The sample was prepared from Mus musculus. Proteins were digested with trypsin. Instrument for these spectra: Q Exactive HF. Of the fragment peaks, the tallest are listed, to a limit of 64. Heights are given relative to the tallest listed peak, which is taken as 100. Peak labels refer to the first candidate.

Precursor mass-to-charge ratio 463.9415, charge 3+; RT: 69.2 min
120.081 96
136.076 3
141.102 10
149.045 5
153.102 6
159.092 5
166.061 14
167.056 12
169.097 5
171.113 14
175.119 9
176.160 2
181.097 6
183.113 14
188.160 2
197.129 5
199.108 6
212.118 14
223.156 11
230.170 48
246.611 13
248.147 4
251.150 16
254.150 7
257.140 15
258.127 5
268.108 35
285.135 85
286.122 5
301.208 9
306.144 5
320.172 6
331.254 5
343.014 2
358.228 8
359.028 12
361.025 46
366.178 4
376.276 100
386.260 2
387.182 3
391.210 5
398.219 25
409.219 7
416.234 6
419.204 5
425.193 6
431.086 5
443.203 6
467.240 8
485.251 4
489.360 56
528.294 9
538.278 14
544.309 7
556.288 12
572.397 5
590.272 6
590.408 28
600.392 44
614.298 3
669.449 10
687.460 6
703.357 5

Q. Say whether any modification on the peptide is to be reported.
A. Yes, namely a TMT 6/10/11-plex tag on K10.

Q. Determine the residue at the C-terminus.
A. It is lysine (K).

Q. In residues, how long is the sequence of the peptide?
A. 10 residues in total.

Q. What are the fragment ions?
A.
y1 +K(+229.16): 376.276
y2 +L: 489.360
y3 +T: 590.408
y4 +P: 687.460
b2 +FH: 285.135
b3 +I: 398.219
b4 +S: 485.251
b5 +A: 556.288
b6 +F: 703.357
y3-H2O: 572.397
y4-H2O: 669.449
b4-H2O: 467.240
b5-H2O: 538.278
a2: 257.140
a5: 528.294
int PT-CO: 171.113
int PT-H2O: 181.097
int PT: 199.108
int HI-CO: 223.156
int HI: 251.150
int SAF: 306.144
int HISA: 409.219
immonium F: 120.081
intact tag: 230.170

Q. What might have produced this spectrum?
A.
#1 FHISAFPTLK(+229.16), probability 99%

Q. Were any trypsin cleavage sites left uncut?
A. Zero.

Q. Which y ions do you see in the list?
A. y1, y2, y3 and y4.